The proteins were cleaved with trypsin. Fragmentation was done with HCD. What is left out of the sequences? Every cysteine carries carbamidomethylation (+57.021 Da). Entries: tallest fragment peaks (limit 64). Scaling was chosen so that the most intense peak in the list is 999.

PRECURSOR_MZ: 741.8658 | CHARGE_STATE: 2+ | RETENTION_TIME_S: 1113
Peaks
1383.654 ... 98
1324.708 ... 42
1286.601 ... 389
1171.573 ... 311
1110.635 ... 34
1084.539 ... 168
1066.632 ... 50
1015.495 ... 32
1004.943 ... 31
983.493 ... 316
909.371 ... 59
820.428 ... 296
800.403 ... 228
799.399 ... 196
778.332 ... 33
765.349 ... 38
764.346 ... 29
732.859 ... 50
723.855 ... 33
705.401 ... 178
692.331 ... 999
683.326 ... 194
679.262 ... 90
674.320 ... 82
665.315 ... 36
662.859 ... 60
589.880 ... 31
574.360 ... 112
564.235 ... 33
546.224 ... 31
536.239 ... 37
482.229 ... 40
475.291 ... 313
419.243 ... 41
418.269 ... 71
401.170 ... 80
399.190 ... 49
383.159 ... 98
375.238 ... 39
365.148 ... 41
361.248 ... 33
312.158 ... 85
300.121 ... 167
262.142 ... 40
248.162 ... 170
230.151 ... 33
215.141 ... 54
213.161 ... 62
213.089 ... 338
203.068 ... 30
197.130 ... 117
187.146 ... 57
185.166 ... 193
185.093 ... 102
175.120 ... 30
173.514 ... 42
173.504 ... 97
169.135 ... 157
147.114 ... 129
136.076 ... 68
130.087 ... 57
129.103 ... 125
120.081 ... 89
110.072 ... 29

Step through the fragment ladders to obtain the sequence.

The precursor, m/z 741.8658 with charge state 2+, has neutral mass 1481.717 Da.

y ladder (C-terminus first), start = water + proton (19.018):
y1 147.114: +128.096 = K
y2 248.162: +101.048 = T
y3 361.248: +113.086 = L/I
y4 418.269: +57.021 = G
y5 475.291: +57.022 = G
y6 574.360: +99.069 = V
y7 705.401: +131.041 = M
y8 820.428: +115.027 = D
y9 983.493: +163.065 = Y
y10 1084.539: +101.046 = T
y11 1171.573: +87.034 = S
y12 1286.601: +115.028 = D
y13 1383.654: +97.053 = P
What remains between the final y ion and the whole peptide (MH+)? 99.07 = V

b-ion series, N-terminus onward, starting at 1.007 (a proton):
b2 197.130: +196.123 = tentatively P + V, order unknown
b3 312.158: +115.028 = D
b4 399.190: +87.032 = S
b ion 778.332: +379.142 = an open gap
b ion 909.371: +131.039 = M

The assignment is VPDSTYDMVGGLTK, and calculation gives its mass as 1481.707 Da. The ladders do not distinguish L from I.

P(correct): 0.99
Interpreted peaks:
692.331 → y13(2+)
1286.601 → y12
213.089 → PD internal
983.493 → y9
475.291 → y5
1171.573 → y11
820.428 → y8
683.326 → y13-H2O(2+)
705.401 → y7
248.162 → y2
1084.539 → y10
300.121 → PDS internal
169.135 → a2
147.114 → y1
129.103 → y1-H2O
197.130 → b2
574.360 → y6
185.093 → PD-CO internal
1383.654 → y13
679.262 → PDSTYD internal
312.158 → b3
401.170 → PDST internal
418.269 → y4
136.076 → imm(Y)
909.371 → b8
130.087 → y1-NH3
187.146 → LT-CO internal
215.141 → LT internal
732.859 → precursor-H2O(2+)
399.190 → b4
482.229 → b5-H2O
778.332 → b7
564.235 → PDSTY internal
361.248 → y3
230.151 → y2-H2O
203.068 → DS internal